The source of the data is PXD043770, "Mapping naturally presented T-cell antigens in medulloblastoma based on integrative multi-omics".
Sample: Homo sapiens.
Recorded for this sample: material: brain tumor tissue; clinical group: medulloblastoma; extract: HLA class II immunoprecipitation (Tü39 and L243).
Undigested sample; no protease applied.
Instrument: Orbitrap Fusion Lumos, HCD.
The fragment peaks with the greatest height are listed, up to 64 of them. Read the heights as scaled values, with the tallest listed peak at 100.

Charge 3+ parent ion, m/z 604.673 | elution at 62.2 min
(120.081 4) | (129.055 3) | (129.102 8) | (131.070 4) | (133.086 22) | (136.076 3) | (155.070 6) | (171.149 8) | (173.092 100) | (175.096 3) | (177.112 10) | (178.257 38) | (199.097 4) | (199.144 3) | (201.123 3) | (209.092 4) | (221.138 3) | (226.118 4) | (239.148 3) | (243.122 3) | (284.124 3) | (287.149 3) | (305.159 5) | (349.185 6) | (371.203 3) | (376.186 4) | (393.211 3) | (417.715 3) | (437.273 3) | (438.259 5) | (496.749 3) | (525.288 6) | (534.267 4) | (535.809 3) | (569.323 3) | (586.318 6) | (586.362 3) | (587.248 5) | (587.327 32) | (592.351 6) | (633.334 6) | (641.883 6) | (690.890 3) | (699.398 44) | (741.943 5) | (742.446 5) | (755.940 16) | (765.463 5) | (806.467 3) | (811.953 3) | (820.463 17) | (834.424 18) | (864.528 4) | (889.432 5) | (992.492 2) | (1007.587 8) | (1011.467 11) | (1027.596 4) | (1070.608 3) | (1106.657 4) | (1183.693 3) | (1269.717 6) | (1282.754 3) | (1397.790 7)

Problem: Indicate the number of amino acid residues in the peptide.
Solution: 17 residues long.

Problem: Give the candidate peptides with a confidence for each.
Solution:
1. AGNKYVPRAILVDLEPG (99%)

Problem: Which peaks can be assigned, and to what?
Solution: 136.076 -> imm Y, 173.092 -> y2+, 284.124 -> y3-H2O+, 371.203 -> b4+, 534.267 -> b5+, 535.809 -> b10++, 592.351 -> b11++, 633.334 -> b6+, 641.883 -> b12++, 690.890 -> b13-NH3++, 699.398 -> b13++, 755.940 -> b14++, 811.953 -> b15-NH3++, 820.463 -> b15++, 1070.608 -> b10+, 1183.693 -> b11+, 1282.754 -> b12+, 1397.790 -> b13+

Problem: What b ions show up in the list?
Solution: b4, b5, b6, b10, b11, b12, b13, b14 and b15.

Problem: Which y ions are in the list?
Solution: y2.

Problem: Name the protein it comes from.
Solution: Tubulin beta-2A chain (TUBB2A, Q13885), residues 55 to 71.